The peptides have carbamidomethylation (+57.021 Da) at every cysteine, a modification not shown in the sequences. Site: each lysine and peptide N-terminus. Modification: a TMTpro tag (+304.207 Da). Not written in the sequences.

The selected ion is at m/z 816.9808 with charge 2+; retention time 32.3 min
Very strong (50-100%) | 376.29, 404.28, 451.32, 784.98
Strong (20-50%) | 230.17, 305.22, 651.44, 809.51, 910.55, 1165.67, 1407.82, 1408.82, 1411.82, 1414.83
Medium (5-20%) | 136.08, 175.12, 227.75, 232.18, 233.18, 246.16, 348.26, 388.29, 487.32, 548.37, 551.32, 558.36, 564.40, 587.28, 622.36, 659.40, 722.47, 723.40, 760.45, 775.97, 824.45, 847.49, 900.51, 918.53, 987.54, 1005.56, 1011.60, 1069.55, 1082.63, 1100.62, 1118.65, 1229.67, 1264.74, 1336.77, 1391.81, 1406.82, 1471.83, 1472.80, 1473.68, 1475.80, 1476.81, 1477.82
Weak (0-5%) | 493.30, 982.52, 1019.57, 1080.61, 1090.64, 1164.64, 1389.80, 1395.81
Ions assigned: cleaved tag 305.22, a1 376.29, b1 404.28, y1 451.32, b2-CH4SO 487.32, b2 551.32, b3-CH4SO 558.36, y2 564.40, b3 622.36, y3 651.44, b4-CH4SO 659.40, y4 722.47, b4 723.40, b5-CH4SO 760.45, parent-CH4SO 2+ 784.98, y5 809.51, b5 824.45, b6-CH4SO 847.49, y6 910.55, b7 982.52, y7 1011.60, b8 1069.55, y8 1082.63, b9-H2O 1164.64, y9-CH4SO 1165.67, y9 1229.67
Sequence: VM(ox)ATTSASLK [99%]
Calculated mass: 1631.9413 Da
Precursor error: +3.5 ppm
Explained intensity: 57%
Bond coverage: 9 of 9
Protein match: CAP-Gly domain-containing linker protein 1 (CLIP1, P30622)
Residues: 299-308
Taxon: Homo sapiens
Observed mass: 1631.947 Da
Order taken from the database: none

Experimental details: This one is from Homo sapiens. Sample details: material: cells. The proteins had been digested by trypsin. Fragmentation mode: HCD.